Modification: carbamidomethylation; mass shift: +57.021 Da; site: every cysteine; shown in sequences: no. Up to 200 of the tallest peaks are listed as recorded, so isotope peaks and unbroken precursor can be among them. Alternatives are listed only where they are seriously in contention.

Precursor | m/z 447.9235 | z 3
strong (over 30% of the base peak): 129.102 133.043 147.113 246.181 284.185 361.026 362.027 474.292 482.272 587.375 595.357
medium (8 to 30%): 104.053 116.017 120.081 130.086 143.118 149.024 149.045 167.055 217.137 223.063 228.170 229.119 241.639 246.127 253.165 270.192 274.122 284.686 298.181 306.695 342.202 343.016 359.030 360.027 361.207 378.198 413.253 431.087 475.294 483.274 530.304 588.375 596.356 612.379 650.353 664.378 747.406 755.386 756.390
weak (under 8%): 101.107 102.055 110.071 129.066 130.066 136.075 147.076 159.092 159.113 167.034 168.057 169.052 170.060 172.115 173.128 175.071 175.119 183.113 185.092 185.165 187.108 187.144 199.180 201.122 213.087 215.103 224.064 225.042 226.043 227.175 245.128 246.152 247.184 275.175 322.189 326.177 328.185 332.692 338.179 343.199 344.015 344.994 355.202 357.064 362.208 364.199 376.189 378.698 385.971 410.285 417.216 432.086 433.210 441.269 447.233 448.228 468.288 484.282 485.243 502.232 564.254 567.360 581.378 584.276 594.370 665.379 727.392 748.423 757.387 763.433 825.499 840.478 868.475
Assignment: LRPDLCILDVK 99%
Modifications: only the fixed ones; Formula: C59H104N16O17S; Calculated mass: 1340.7486 Da; Intensity explained: 56%; Cleavages seen: 8 of 10; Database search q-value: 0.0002; Protein's organism: Frankia alni; Neutral mass: 1340.749 Da; Order not fixed by the main ion series: L1-R2, P3-D4
Fragment assignments:
mz,ion
482.272,b4
246.181,y2
133.043,C(cam) immonium
595.357,b5
474.292,y4
147.113,y1
587.375,y5
129.102,y1-H2O
755.386,b6
361.207,y3
253.165,b2-NH3
342.202,ILD internal
483.274,b4 iso1
130.086,y1-NH3
270.192,b2
747.406,y6
756.390,b6 iso1
475.294,y4 iso1
596.356,b5 iso1
588.375,y5 iso1
246.127,LC-CO internal
229.119,DL internal
274.122,LC internal
378.198,b6++
298.181,b5++
241.639,b4++
228.170,y2-H2O
199.180,IL-CO internal
502.232,DLCI internal
840.478,a7
175.119,b3-H2O++
727.392,a6
213.087,PD internal
343.199,y3-H2O
187.108,DV-CO internal
247.184,y2 iso1
868.475,b7
328.185,LDV internal
757.387,b6 iso2
185.092,PD-CO internal
441.269,ILDV internal
567.360,a5
201.122,DL-CO internal
215.103,DV internal
227.175,IL internal
101.107,K immonium
362.208,y3 iso1
378.698,b6++ iso1

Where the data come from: Source organism: Frankia alni. Experimental condition: strain: ACN14a. Protease used: trypsin. Note that the instrument was Q Exactive HF.